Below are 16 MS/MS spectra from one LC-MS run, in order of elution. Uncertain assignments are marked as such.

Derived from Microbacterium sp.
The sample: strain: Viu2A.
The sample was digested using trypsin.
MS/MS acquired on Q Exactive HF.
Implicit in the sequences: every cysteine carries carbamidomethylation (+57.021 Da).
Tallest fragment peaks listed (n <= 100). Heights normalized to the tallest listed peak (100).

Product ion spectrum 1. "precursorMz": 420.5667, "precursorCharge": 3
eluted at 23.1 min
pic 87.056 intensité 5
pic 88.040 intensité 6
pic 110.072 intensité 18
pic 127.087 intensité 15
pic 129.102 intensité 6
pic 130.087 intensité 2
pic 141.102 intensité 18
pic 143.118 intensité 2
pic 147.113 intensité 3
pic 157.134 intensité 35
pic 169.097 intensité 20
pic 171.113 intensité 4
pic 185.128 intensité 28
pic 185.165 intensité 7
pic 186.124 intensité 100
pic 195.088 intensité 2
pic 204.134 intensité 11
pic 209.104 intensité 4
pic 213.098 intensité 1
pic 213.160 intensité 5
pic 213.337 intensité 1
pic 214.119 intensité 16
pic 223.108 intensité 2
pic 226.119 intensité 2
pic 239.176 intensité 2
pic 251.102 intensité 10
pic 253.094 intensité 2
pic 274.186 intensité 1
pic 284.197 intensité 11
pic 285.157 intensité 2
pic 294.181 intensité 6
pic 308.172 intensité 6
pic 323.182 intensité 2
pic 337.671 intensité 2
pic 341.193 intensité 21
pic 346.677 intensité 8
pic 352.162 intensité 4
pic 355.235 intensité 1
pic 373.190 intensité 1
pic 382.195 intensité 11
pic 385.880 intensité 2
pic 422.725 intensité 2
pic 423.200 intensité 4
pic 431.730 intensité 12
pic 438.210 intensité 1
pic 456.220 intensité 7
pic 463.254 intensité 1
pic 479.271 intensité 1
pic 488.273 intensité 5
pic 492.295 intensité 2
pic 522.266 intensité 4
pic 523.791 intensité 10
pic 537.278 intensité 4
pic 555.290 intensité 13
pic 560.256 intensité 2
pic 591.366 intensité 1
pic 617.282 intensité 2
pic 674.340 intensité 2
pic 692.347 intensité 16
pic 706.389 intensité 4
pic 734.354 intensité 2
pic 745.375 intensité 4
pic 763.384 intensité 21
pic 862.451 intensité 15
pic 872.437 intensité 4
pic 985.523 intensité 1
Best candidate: NVAIVAHVDHGK
Reliability: 99%
Close rivals: none
Elemental formula: C55H90N18O16; Mass error: +0.0 ppm; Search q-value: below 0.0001; Stretches of unproven order: N1-V2
Peak identities: 147.113 (y1), 204.134 (y2), 341.193 (y3), 456.220 (y4), 555.290 (y5), 692.347 (y6), 346.677 (y6++), 763.384 (y7), 382.195 (y7++), 862.451 (y8), 431.730 (y8++), 488.273 (y9++), 523.791 (y10++), 214.119 (b2), 285.157 (b3), 129.102 (y1-H2O), 130.087 (y1-NH3), 323.182 (y3-H2O), 438.210 (y4-H2O), 537.278 (y5-H2O), 674.340 (y6-H2O), 337.671 (y6-H2O++), 745.375 (y7-H2O), 373.190 (y7-H2O++), 422.725 (y8-H2O++), 479.271 (y9-H2O++), 87.056 (a1), 186.124 (a2), 143.118 (int(VA-CO)), 157.134 (int(AI-CO)), 171.113 (int(VA)), 185.128 (int(AI)), 185.165 (int(IV-CO)), 195.088 (int(HG)), 209.104 (int(AH)), 213.160 (int(IV)), 253.094 (int(DH)), 284.197 (int(VAI)), 308.172 (int(VAH)), 352.162 (int(HVD)), 355.235 (int(AIVA)), 423.200 (int(AHVD)), 88.040 (imm(D)), 110.072 (imm(H))

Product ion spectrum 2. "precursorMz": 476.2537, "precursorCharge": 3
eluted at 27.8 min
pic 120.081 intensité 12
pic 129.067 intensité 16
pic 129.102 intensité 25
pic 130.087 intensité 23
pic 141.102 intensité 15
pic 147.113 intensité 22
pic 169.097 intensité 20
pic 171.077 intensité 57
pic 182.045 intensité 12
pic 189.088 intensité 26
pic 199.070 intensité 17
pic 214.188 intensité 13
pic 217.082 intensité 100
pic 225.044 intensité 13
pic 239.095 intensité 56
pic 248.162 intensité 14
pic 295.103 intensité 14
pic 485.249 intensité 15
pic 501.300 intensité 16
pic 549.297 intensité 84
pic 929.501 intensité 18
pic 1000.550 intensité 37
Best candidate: TDLPAAYRPHGTK
Reliability: 99%
Close rivals: none
Elemental formula: C63H99N19O19; Mass error: +2.0 ppm; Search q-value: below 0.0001; Stretches of unproven order: T1-D2, A6-G11
Peak identities: 147.113 (y1), 248.162 (y2), 929.501 (y8), 1000.550 (y9), 549.297 (y10++), 217.082 (b2), 129.102 (y1-H2O), 130.087 (y1-NH3), 199.070 (b2-H2O), 189.088 (a2), 141.102 (int(PA-CO)), 169.097 (int(PA))

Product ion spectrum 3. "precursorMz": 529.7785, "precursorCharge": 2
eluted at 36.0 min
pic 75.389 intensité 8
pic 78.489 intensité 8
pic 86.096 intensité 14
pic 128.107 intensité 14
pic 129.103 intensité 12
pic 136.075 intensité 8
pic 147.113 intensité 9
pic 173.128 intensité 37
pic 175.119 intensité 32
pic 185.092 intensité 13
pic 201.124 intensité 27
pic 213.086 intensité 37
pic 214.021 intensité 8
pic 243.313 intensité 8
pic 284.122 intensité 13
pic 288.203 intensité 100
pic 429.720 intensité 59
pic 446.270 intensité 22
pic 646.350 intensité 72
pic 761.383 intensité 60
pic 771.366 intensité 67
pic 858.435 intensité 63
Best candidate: VTPDAEALSR
Reliability: 90%
Close rivals: none
Elemental formula: C44H75N13O17; Mass error: +1.9 ppm; Stretches of unproven order: V1-T2, A5-E6, A7-S9
Peak identities: 175.119 (y1), 446.270 (y4), 646.350 (y6), 761.383 (y7), 858.435 (y8), 429.720 (y8++), 201.124 (b2), 173.128 (a2), 185.092 (int(PD-CO)), 213.086 (int(PD)), 284.122 (int(PDA)), 86.096 (imm(L/I))

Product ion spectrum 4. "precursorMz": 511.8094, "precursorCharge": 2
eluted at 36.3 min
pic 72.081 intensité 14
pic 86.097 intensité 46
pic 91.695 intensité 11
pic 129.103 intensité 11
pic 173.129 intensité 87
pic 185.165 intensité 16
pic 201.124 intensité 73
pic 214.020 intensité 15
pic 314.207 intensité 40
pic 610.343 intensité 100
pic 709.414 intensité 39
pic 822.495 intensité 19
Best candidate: SILVVAHAGR
Reliability: 90%
Close rivals: none
Elemental formula: C45H79N15O12; Mass error: +1.0 ppm; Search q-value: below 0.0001; Stretches of unproven order: S1-I2, V5-R10
Peak identities: 610.343 (y6), 709.414 (y7), 822.495 (y8), 201.124 (b2), 314.207 (b3), 173.129 (a2), 72.081 (imm(V)), 86.097 (imm(L/I))

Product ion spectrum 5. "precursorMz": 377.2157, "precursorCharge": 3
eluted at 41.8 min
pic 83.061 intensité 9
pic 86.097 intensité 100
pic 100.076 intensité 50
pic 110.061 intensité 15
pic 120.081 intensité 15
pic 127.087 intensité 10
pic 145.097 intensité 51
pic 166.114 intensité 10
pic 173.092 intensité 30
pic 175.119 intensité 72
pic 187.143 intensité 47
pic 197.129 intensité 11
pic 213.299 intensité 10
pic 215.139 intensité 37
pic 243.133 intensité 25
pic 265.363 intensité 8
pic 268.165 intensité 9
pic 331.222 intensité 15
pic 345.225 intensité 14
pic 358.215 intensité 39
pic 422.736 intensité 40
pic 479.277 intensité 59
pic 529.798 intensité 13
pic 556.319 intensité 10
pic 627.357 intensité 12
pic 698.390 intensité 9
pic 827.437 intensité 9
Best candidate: ATLEAALERR
Reliability: 99%
Close rivals: none
Elemental formula: C47H84N16O16; Mass error: +0.1 ppm; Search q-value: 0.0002; Stretches of unproven order: A5-E8
Peak identities: 175.119 (y1), 331.222 (y2), 166.114 (y2++), 358.215 (y6++), 422.736 (y7++), 479.277 (y8++), 529.798 (y9++), 173.092 (b2), 556.319 (y4-NH3), 627.357 (y5-NH3), 698.390 (y6-NH3), 827.437 (y7-NH3), 268.165 (b3-H2O), 145.097 (a2), 187.143 (int(TL-CO)), 197.129 (int(TL-H2O)), 215.139 (int(TL)), 243.133 (int(LE)), 86.097 (imm(L/I))

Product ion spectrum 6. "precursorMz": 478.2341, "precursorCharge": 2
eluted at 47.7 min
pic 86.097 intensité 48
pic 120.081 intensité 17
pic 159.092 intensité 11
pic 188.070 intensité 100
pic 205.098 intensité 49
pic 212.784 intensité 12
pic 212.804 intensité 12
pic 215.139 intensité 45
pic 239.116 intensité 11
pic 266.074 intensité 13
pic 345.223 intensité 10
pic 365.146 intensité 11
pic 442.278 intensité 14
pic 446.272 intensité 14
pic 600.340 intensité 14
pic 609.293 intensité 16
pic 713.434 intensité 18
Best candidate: THAEVAAAW
Reliability: 90%
Close rivals: none
Elemental formula: C43H62N12O13; Mass error: -2.4 ppm; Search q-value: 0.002; Stretches of unproven order: T1-H2, A3-A6
Peak identities: 205.098 (y1), 239.116 (b2), 609.293 (b6), 159.092 (imm(W))

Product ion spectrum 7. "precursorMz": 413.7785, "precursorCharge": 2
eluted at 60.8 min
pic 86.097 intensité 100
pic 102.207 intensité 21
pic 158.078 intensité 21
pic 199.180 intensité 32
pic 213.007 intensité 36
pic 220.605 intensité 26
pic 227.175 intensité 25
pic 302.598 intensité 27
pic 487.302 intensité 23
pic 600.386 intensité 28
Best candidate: ILLAQIR
Reliability: 45%
Close rivals: ILLAQLR, 45%
Peak identities for the first candidate: 487.302 (y4), 600.386 (y5), 227.175 (b2), 199.180 (a2), 86.097 (imm(L/I))

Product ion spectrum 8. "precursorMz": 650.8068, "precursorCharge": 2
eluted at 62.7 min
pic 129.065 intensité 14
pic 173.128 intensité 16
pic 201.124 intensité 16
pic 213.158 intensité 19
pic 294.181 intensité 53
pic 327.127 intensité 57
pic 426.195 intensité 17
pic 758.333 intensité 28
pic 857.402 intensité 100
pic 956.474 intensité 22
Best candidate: AGDTVVAYDDFK
Reliability: 90%
Close rivals: none
Elemental formula: C58H85N13O21; Mass error: +0.6 ppm; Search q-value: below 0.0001; Stretches of unproven order: A1-G2, D3-T4, A7-D10, F11-K12
Peak identities: 294.181 (y2), 758.333 (y6), 857.402 (y7), 956.474 (y8), 129.065 (b2), 327.127 (b4-H2O), 426.195 (b5-H2O), 173.128 (int(TV-CO)), 201.124 (int(TV))

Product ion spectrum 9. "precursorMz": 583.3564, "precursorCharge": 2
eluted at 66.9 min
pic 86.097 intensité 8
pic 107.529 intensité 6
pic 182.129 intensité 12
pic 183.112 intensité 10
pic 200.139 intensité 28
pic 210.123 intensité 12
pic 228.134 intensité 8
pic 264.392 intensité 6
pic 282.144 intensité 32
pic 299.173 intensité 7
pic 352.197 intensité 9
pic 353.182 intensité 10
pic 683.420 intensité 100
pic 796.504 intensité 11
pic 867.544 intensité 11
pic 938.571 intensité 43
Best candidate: QVAALPVAQLR
Reliability: 90%
Close rivals: none
Elemental formula: C52H92N16O14; Mass error: +0.3 ppm; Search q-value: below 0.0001; Stretches of unproven order: Q1-V2, P6-R11
Peak identities: 683.420 (y6), 796.504 (y7), 867.544 (y8), 938.571 (y9), 228.134 (b2), 299.173 (b3), 210.123 (b2-H2O), 282.144 (b3-NH3), 352.197 (b4-H2O), 353.182 (b4-NH3), 200.139 (a2), 86.097 (imm(L/I))

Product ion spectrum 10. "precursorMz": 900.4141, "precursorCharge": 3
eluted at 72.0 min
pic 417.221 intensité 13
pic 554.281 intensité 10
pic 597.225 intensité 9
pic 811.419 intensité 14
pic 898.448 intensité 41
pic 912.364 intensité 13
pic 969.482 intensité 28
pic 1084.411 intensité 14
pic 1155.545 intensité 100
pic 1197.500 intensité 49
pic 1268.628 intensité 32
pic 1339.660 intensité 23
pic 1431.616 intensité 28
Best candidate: SEDHQTDVDGLYAIGEASSGLHGANR
Reliability: 90%
Close rivals: none
Elemental formula: C111H171N35O44; Mass error: -0.5 ppm; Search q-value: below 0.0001; Stretches of unproven order: S1-Q5, T6-V8, D9-G10, G15-E16, S19-L21, G23-R26
Peak identities: 417.221 (y4), 554.281 (y5), 811.419 (y8), 898.448 (y9), 969.482 (y10), 1155.545 (y12), 1268.628 (y13), 1339.660 (y14), 597.225 (b5), 912.364 (b8), 1084.411 (b10), 1197.500 (b11), 1431.616 (b13)

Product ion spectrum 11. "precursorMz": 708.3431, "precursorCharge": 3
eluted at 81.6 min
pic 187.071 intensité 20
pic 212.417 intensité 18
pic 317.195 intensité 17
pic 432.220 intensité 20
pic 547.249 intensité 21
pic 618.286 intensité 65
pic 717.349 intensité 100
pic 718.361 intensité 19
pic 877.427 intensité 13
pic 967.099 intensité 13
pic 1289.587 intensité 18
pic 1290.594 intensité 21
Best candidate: DAVGHPWLSADASVVADDAAR
Reliability: 90%
Close rivals: none
Elemental formula: C91H139N27O32; Mass error: -0.2 ppm; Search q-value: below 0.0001; Stretches of unproven order: D1-A2, V3-V14, A19-R21
Peak identities: 317.195 (y3), 432.220 (y4), 547.249 (y5), 618.286 (y6), 717.349 (y7), 187.071 (b2), 1289.587 (b13-H2O), 1290.594 (b13-H2O isotope)

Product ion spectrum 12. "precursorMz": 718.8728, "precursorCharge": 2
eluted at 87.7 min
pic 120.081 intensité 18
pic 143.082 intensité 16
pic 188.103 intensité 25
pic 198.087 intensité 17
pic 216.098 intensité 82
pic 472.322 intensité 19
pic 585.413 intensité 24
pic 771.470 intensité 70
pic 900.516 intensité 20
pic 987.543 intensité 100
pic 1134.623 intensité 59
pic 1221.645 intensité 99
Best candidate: NTSFSEGELALLR
Reliability: 99%
Close rivals: none
Elemental formula: C62H101N17O22; Mass error: +0.2 ppm; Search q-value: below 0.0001; Stretches of unproven order: N1-T2, G7-E8, A10-R13
Peak identities: 472.322 (y4), 585.413 (y5), 771.470 (y7), 900.516 (y8), 987.543 (y9), 1134.623 (y10), 1221.645 (y11), 216.098 (b2), 198.087 (b2-H2O), 188.103 (a2), 120.081 (imm(F))

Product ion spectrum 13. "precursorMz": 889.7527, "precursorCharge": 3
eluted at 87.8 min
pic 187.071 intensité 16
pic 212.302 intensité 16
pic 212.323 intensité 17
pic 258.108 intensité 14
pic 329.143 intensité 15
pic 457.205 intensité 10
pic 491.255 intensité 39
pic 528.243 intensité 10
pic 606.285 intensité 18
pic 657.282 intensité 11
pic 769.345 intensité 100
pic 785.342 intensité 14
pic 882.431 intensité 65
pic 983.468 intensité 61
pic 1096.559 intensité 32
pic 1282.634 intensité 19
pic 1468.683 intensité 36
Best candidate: GAQEAAEGASVEVGEGELTIYDNTTR
Reliability: 90%
Close rivals: none
Elemental formula: C110H175N31O46; Mass error: +2.1 ppm; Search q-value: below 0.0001; Stretches of unproven order: G1-A5, G8-A9, S10-V13, G14-E15, G16-E17, N23-R26
Peak identities: 491.255 (y4), 606.285 (y5), 769.345 (y6), 882.431 (y7), 983.468 (y8), 1096.559 (y9), 1282.634 (y11), 1468.683 (y13), 457.205 (b5), 528.243 (b6), 657.282 (b7), 785.342 (b9), 187.071 (int(EG)), 258.108 (int(QE)), 329.143 (int(AQE))

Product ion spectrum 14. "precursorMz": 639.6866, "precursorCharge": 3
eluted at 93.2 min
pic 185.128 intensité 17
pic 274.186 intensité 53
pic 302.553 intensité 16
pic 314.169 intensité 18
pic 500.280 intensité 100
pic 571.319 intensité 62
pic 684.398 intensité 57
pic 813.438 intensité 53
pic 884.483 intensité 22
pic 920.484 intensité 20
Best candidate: VPAEHITTALAELAPEVR
Reliability: 90%
Close rivals: none
Elemental formula: C85H141N23O27; Mass error: +0.6 ppm; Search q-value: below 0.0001; Stretches of unproven order: V1-A9, P15-E16, V17-R18
Peak identities: 274.186 (y2), 500.280 (y4), 571.319 (y5), 684.398 (y6), 813.438 (y7), 884.483 (y8), 920.484 (b9), 185.128 (int(AL)), 314.169 (int(LAE))

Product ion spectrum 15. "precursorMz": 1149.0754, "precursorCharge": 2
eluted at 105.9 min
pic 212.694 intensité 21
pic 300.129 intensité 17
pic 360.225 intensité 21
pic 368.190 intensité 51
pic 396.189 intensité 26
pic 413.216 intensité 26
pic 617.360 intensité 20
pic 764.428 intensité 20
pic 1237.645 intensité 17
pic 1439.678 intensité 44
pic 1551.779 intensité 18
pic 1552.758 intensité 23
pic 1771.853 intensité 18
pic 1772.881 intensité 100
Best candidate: GGQGLIGYIDSSQAADFSAVNVK
Reliability: 90%
Close rivals: none
Elemental formula: C100H157N27O35; Mass error: +1.2 ppm; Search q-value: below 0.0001; Stretches of unproven order: G1-G4, G7-Y8, I9-D16, S18-V20, N21-K23
Peak identities: 360.225 (y3), 617.360 (y6), 764.428 (y7), 1551.779 (y15), 1771.853 (y17), 300.129 (b4), 413.216 (b5), 396.189 (b5-NH3)

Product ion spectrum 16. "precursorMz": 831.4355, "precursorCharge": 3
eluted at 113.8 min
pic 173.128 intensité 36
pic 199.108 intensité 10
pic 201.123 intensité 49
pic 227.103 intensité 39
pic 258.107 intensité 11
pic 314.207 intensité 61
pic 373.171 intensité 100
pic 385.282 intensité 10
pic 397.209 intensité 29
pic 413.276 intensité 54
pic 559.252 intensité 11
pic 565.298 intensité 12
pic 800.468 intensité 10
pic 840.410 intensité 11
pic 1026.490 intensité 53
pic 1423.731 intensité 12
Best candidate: SILVVPLGESVPDEQKEIWPEQ
Reliability: 60%
Close rivals: none
Peak identities: 373.171 (y3), 559.252 (y4), 201.123 (b2), 314.207 (b3), 413.276 (b4), 258.107 (y2-H2O), 173.128 (a2), 385.282 (a4), 199.108 (int(PE-CO)), 227.103 (int(PE)), 397.209 (int(PLGE))